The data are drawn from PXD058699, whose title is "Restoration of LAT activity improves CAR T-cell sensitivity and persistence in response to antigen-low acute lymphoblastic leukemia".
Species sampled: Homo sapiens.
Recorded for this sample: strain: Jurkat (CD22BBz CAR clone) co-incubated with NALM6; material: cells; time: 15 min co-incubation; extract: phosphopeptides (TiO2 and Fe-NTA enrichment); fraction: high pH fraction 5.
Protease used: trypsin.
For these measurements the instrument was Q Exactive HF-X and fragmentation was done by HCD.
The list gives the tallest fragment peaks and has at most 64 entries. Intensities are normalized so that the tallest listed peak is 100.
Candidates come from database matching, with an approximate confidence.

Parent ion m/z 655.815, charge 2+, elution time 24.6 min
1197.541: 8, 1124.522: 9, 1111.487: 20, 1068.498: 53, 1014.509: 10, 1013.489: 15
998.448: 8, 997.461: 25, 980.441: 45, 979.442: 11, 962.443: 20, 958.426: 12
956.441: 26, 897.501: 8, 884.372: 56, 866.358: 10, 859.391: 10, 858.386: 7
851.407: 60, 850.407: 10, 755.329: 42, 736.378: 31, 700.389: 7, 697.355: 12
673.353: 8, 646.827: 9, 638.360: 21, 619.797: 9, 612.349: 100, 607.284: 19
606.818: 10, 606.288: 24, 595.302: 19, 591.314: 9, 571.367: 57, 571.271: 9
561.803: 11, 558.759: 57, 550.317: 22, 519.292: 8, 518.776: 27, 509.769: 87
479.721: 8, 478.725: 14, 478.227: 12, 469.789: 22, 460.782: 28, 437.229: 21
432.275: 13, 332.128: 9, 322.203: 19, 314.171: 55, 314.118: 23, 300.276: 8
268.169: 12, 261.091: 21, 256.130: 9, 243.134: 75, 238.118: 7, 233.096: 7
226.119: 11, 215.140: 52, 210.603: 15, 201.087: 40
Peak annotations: 215.140 = a2, 243.134 = b2, 314.171 = b3, 595.302 = y5, 755.329 = y6, 866.358 = y7-18, 884.372 = y7, 979.442 = y8-18, 980.441 = y8-17, 997.461 = y8, 1068.498 = y9, 1197.541 = y10
Candidate: LEALEC[Carbamidomethyl]SNNEK[Label:2H(4)] (99%)
Explained intensity: 30%
Bonds covered: 6 of 10
Protein: ATPase family AAA domain-containing protein 2B (ATAD2B, Q9ULI0)
Protein positions: 1332-1342
Organism: Homo sapiens
Observed mass: 1309.615 Da
Residues the ladder does not order: S7-K11